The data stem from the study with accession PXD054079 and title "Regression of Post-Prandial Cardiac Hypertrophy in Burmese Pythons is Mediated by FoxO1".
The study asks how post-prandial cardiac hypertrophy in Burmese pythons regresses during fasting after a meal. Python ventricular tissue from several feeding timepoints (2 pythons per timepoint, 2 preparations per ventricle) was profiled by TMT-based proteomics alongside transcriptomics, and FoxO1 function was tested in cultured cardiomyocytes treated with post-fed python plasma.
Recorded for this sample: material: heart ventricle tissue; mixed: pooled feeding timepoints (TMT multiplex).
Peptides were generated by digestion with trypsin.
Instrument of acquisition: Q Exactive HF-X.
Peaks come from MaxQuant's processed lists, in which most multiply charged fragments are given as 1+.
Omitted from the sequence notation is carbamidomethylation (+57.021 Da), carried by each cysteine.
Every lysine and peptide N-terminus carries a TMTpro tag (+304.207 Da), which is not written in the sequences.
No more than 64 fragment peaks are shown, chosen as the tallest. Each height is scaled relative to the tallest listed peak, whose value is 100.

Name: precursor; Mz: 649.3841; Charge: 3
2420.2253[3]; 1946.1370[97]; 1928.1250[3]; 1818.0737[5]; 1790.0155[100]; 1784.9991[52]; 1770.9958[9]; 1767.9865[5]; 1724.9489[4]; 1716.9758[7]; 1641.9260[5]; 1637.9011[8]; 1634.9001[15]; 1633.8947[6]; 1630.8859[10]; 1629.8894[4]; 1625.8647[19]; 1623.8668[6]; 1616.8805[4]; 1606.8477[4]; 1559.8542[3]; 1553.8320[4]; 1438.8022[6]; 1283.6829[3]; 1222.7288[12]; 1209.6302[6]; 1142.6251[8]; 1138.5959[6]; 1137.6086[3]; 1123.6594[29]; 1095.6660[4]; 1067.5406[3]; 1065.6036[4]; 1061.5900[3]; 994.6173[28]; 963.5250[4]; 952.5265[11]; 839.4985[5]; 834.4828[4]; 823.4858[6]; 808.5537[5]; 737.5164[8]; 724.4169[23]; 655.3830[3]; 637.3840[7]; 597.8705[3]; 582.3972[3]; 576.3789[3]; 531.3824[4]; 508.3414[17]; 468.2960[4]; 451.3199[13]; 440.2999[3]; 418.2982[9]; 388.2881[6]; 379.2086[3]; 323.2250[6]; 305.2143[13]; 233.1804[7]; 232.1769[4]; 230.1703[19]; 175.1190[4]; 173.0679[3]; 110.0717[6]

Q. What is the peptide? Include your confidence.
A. KAADEVSEGK
Probability correct: 99%

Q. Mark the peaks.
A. [(1946.14, "p"), (1123.66, "b5"), (994.62, "b4"), (724.42, "y4"), (508.34, "y2"), (305.21, "cleaved tag"), (451.32, "y1"), (1222.73, "b6"), (952.53, "y6"), (737.52, "b1"), (637.38, "y3"), (1209.63, "y9"), (1438.80, "b8"), (823.49, "y5"), (1138.60, "y8"), (808.55, "b2"), (1095.67, "a5"), (440.30, "b3^2"), (655.38, "b7^2")]

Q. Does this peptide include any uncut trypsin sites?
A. Yes: after K1 (1 in all).

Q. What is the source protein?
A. Fumarate hydratase, mitochondrial (LOC103055568, A0A9F2RAL6), residues 118 to 127.